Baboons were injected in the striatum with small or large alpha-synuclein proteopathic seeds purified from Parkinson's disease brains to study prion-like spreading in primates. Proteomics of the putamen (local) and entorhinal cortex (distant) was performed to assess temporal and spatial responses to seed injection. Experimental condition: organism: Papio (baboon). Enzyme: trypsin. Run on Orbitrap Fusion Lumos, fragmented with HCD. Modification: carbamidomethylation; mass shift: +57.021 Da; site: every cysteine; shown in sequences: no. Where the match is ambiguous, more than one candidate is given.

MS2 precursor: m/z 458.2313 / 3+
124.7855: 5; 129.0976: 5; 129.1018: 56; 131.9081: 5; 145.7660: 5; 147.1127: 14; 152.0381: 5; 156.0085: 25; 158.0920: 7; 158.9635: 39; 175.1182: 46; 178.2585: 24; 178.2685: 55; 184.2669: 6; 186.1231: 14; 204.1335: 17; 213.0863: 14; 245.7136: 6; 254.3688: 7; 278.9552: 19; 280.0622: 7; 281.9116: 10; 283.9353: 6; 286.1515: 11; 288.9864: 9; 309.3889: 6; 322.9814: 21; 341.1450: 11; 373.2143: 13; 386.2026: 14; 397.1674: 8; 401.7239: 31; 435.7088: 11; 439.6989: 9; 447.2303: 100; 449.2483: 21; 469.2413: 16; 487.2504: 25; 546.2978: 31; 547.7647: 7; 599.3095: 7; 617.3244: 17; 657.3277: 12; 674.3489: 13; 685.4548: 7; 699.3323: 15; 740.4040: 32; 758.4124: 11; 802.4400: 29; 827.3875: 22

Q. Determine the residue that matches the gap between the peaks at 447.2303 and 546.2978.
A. The distance between the peaks is 99.0675, which fits the residue mass of valine (V), 99.0684.

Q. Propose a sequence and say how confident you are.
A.
1. KQETPDQVGSQR: 99%

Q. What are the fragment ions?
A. 158.0920 y1-NH3 | 175.1182 y1 | 286.1515 y2-NH3 | 341.1450 int(PDQ) | 386.2026 b3 | 447.2303 y4 | 469.2413 b4-H2O | 487.2504 b4 | 546.2978 y5 | 657.3277 y6-NH3 | 699.3323 b6 | 827.3875 b7